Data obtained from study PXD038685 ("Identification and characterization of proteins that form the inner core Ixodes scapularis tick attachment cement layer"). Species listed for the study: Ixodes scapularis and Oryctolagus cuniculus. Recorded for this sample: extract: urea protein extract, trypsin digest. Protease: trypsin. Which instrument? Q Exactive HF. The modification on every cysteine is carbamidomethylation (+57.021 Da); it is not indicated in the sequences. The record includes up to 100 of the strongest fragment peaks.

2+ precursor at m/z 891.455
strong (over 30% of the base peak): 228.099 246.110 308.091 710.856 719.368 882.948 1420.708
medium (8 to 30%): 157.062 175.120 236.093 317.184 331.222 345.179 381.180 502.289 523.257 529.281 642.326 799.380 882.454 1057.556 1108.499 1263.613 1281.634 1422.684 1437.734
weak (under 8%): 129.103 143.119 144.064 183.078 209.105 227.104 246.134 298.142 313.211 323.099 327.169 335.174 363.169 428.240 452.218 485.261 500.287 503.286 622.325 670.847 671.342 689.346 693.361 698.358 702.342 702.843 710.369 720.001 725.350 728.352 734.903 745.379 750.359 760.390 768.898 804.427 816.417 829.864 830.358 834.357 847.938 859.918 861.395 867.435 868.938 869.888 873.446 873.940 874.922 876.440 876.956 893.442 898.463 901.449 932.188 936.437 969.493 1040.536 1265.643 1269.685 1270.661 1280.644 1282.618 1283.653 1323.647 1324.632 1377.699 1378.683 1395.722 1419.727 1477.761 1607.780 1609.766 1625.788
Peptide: SSAVPGPEAAVANEGNRR - 0.99
Calculated mass: 1780.8816 Da; Explained intensity: 71%; Cleavages seen: 13 of 17; Protein match: Cuticular protein, putative (8026846, B7PA48); Location: 105-122; Precursor neutral mass: 1780.895 Da; Residues the ladder does not order: P7-E8, N13-E14, G15-N16
Peaks accounted for:
157.062: b2-H2O
175.120: y1
227.104: internal PE
228.099: b3-H2O
246.110: b3
298.142: internal PEA
313.211: y2-H2O
317.184: a4
327.169: b4-H2O
331.222: y2
345.179: b4
381.180: internal PGPE
428.240: y3-NH3
452.218: internal PGPEA
485.261: y4-NH3
502.289: y4
523.257: internal PGPEAA
529.281: y10++
642.326: y12++
670.847: y13++
710.369: y14-H2O++
710.856: y14-NH3++
719.368: y14++
725.350: b8
728.352: y6-NH3
745.379: y6
760.390: y15-NH3++
768.898: y15++
799.380: y7-NH3
804.427: y16++
816.417: y7
847.938: y17++
867.435: b10
882.454: precursor-H2O++
882.948: precursor-NH3++
898.463: y8-NH3
969.493: y9-NH3
1040.536: y10-NH3
1057.556: y10
1265.643: y12-H2O
1283.653: y12
1323.647: y13-NH3
1419.727: y14-H2O
1420.708: y14-NH3
1437.734: y14
1607.780: b17